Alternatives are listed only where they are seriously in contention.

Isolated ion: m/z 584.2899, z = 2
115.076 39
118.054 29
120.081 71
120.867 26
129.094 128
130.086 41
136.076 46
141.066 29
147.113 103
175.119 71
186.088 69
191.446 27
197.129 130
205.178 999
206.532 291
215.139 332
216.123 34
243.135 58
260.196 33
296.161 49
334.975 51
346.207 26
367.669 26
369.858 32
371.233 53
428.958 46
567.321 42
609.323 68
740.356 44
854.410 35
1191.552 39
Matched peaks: 147.11 = y1; 260.20 = y2; 609.32 = y5; 740.36 = y6; 854.41 = y7; 243.14 = b2; 130.09 = y1-17; 371.23 = y3-18; 296.16 = b3-18; 215.14 = a2; 136.08 = imm. Y
Match: ELANMGYELK (99%)
Modified residues: none
Calculated monoisotopic mass: 1166.5642 Da
Mass error: +0.9 ppm
Explained intensity: 28%
Bonds covered: 6 of 9
Source protein: Solute-binding protein family 5 domain-containing protein (PF0190, Q8U499)

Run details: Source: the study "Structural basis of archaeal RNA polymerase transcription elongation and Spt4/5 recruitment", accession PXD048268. The specimen is from Pyrococcus furiosus. Experimental condition: strain: HisOnly; material: His-tag affinity eluate from cell lysate; genotype: plasmid expressing 6xHis-tag only; treatment: pulldown bait: His-tag only (control); time: 12 hours growth; medium: half-strength SME with yeast extract, peptone, pyruvate; setting: 95 °C, anaerobic. Protein cleavage by trypsin. Acquired on Q Exactive HF.